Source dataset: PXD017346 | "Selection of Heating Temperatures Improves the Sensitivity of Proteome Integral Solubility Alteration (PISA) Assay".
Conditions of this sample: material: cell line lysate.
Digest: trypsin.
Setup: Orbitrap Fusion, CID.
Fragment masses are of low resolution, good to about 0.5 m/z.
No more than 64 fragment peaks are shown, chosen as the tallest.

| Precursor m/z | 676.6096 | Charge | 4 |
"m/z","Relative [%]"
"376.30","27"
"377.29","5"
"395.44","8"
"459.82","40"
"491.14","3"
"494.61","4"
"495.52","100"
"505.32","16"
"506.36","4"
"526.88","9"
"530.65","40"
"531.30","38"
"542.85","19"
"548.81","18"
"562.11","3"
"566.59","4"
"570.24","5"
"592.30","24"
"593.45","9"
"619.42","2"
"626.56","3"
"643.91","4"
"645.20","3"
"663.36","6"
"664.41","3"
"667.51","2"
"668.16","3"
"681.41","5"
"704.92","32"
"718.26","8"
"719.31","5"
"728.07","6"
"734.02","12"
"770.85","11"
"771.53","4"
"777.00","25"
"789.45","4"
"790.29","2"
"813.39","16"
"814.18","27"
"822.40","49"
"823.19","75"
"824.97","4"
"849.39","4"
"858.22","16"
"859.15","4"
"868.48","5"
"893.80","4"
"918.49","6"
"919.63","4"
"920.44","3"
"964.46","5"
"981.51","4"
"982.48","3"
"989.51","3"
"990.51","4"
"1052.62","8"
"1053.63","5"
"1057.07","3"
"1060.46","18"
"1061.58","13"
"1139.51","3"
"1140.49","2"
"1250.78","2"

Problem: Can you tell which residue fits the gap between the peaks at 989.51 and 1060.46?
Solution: Measured gap 70.95 versus residue mass 71.04: a match to alanine (A).

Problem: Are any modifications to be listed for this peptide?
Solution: Yes (a TMT 6/10/11-plex tag on the N-terminus and a TMT 6/10/11-plex tag on K21).

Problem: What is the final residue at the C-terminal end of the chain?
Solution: K, that is, lysine.

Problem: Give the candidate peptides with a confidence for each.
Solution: [+229.1629]-MEEVAEAAPQELDTIALASEK[+229.1629]
Match confidence: firm
Other contenders: n/a

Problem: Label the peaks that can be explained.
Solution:
- y13²⁺, 822.40
- b6²⁺, 459.82
- y8²⁺, 531.30
- y1, 376.30
- y3, 592.30
- b8, 1060.46
- y14²⁺, 858.22
- y2, 505.32
- y8, 1061.58
- y3 iso1, 593.45
- b5²⁺, 395.44
- b4, 718.26
- y4, 663.36
- b6, 918.49
- b16²⁺, 964.46
- y1 iso1, 377.29
- y2 iso1, 506.36
- b5, 789.45
- b7, 989.51
- b9-H2O, 1139.51
- y4 iso1, 664.41
- b9-H2O iso1, 1140.49
- b5 iso1, 790.29

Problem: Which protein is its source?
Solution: Pseudouridylate synthase RPUSD2 (RPUSD2, Q8IZ73), residues 464 to 484.

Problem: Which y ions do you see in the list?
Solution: y1, y2, y3, y4, y8, y13 and y14.